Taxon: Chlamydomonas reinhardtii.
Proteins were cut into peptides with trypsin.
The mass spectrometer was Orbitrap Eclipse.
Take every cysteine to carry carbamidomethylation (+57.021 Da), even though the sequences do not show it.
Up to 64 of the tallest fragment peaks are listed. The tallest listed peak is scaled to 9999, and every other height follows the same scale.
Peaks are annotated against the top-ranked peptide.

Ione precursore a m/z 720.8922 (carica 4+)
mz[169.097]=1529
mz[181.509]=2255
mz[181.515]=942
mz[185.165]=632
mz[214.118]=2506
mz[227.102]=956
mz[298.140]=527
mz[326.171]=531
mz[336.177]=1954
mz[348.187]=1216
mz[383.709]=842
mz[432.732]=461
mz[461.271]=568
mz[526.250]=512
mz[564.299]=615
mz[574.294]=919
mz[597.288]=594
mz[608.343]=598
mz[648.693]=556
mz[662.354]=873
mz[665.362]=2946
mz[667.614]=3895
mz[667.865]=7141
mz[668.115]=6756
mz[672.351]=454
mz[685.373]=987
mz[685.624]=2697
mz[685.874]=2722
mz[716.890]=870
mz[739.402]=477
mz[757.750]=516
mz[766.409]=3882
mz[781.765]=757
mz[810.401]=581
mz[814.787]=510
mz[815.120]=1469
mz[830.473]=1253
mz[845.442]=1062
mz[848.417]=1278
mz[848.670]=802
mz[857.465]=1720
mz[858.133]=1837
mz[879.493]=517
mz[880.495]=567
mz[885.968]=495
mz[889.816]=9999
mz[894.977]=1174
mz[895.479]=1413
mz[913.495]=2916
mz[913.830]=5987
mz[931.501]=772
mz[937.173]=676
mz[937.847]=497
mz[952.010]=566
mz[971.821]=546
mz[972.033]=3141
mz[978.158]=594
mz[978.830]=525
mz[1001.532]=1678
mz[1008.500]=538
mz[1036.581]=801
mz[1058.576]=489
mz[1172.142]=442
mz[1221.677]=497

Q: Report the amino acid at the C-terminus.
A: It is lysine (K).

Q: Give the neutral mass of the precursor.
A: It is 2879.540 Da, since (m/z − 1.00728) × 4 gives that value.

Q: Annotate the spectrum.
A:
y4 348.187
y5 461.271
y6 608.343
y7 665.362
y8 766.409
y8^2 383.709
y9 879.493
y16^2 830.473
y19^2 972.033
y22^3 757.750
y25^3 857.465
y26^3 889.816
y26^4 667.614
y27^3 913.495
y27^4 685.373
y28^3 937.173
b3 214.118
b9 810.401
b20^2 1001.532
b22^3 739.402
APE internal 298.140
PEV internal 326.171
PEVAE internal 526.250
PEVAEA internal 597.288
y26^4 iso1 667.865
y26^4 iso2 668.115
y27^4 iso1 685.624
y27^4 iso2 685.874
y9 iso1 880.495
y27^3 iso1 913.830

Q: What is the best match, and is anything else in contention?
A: AAAPEVAEAKPADDRLPVTVITGFLGSGK
P(correct): 0.99